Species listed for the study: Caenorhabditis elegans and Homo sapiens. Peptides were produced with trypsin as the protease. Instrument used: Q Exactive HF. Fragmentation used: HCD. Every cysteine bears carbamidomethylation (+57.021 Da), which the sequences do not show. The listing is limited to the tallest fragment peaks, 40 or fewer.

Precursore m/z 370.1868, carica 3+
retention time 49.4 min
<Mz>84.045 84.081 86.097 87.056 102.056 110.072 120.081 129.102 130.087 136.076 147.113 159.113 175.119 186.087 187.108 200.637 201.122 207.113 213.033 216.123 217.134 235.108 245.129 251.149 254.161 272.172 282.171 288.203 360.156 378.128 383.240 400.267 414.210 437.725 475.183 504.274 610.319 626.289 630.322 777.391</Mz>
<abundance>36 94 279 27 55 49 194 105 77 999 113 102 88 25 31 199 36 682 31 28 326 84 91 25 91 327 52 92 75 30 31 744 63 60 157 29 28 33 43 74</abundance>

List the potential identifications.
AYPFDDPRK 99%

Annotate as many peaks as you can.
84.081 → immonium K-17
120.081 → immonium F
129.102 → y(1)-18
130.087 → y(1)-17
136.076 → immonium Y
147.113 → y(1)
200.637 → y(3)^2+
207.113 → a(2)
217.134 → PF-28 internal
235.108 → b(2)
245.129 → PF internal
254.161 → PR internal
360.156 → PFD internal
378.128 → FDD internal
383.240 → y(3)-17
400.267 → y(3)
437.725 → y(7)^2+
475.183 → PFDD internal
630.322 → y(5)
777.391 → y(6)

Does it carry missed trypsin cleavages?
No cut occurred after R8, so the count is 1.

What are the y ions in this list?
y1, y3, y5, y6 and y7.

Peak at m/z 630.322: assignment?
The annotation at m/z 630.322 is y(5), which stands for the last 5 residues (DDPRK), charge 1+.

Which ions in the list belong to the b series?
b2.